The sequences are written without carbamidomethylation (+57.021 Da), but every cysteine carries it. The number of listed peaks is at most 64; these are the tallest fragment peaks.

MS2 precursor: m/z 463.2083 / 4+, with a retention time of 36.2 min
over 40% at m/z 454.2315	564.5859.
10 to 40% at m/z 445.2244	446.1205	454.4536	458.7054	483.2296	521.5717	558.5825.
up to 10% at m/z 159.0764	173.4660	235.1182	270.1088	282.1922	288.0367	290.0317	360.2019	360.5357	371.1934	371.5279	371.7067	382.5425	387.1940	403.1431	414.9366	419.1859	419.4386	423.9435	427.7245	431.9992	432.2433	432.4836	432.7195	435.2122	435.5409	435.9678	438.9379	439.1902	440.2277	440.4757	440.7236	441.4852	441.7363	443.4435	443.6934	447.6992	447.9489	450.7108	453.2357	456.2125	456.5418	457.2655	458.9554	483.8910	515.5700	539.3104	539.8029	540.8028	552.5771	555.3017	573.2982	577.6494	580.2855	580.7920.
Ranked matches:
1. GTEDGSGSPHSPPHLCSK, 0.90
PTMs: only the fixed ones
Chemical formula: C75H116N24O29S
Precursor mass error: -1.1 ppm
Matched intensity: 27%
Bond coverage: 6 of 17
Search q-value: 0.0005
Observed mass: 1848.804 Da
Fragment assignments: 159.0764 -> b(2)+ | 235.1182 -> internal PH | 270.1088 -> b(3)-H2O+ | 371.1934 -> y(6)++ | 387.1940 -> y(10)+++ | 403.1431 -> b(4)+ | 435.2122 -> y(12)+++ | 458.7054 -> precursor-H2O++++ | 458.9554 -> precursor-NH3++++ | 483.2296 -> y(14)+++ | 521.5717 -> y(15)+++ | 564.5859 -> y(16)+++ | 580.2855 -> y(10)++ | 580.7920 -> y(10)++ iso1

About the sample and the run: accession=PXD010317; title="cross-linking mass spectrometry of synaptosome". The material is from Mus musculus. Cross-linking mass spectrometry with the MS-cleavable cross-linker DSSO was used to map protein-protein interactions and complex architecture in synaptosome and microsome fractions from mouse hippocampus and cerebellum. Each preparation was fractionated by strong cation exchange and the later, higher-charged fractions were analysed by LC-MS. The sample: run type: fraction series; strain: C57BL/6; material: hippocampus; extract: synaptosome fraction; treatment: DSSO cross-linking; fraction: SCX fraction 17. The protease here was trypsin. These are CID spectra acquired on LTQ Orbitrap Elite.